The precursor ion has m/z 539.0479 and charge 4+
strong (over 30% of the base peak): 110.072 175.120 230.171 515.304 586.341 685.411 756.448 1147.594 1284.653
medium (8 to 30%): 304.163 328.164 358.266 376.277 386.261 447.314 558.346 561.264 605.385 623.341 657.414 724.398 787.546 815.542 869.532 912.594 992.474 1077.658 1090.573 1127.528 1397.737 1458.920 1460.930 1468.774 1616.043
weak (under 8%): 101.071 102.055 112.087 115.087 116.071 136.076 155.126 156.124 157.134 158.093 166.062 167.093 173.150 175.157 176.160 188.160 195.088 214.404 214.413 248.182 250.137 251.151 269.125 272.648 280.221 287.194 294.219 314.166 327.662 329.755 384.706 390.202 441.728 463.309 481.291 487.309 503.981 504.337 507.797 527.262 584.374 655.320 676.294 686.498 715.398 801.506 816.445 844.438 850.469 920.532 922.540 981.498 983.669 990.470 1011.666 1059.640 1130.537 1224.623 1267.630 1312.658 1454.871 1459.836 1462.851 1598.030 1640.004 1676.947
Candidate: [TMT6plex]-GVEAVAIHGGK[TMT6plex]DQEER
Estimated confidence: firm
Mods: a TMT 6/10/11-plex tag on the N-terminus and a TMT 6/10/11-plex tag on K11
Molecular formula: C86[13C]8H155N25[15N]2O30
Species: Homo sapiens
Observed mass: 2152.162 Da
Order not shown by the fragments: G10-K11, Q13-E14
Matched peaks:
175.12: y1
304.16: y2
561.26: y4
676.29: y5
1090.57: y7
1147.59: y8
1284.65: y9
1397.74: y10
1468.77: y11
287.19: b1
386.26: b2
515.30: b3
586.34: b4
685.41: b5
756.45: b6
869.53: b7
158.09: y1-NH3
1267.63: y9-NH3
358.27: a2
487.31: a3
558.35: a4
657.41: a5
167.09: HG-CO internal
195.09: HG internal
251.15: IH internal
101.07: Imm-Q
102.06: Imm-E
110.07: Imm-H
112.09: Imm-R-NH3
230.17: tag ion

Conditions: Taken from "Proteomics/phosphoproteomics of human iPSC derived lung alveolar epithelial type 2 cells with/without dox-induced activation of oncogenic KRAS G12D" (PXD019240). The sample was taken from Homo sapiens. The sample: strain: iPSC line with NKX2-1 GFP and SFTPC tdTomato reporters; material: iPSC-derived alveolar epithelial type 2 cells; genotype: doxycycline-inducible KRAS G12D in AAVS1; extract: whole proteome; tmt mix: doxycycline vs vehicle. The digestion used trypsin. Acquisition was done on Q Exactive HF-X. Where isotope peaks gave a fragment's charge, it was converted to its singly charged m/z.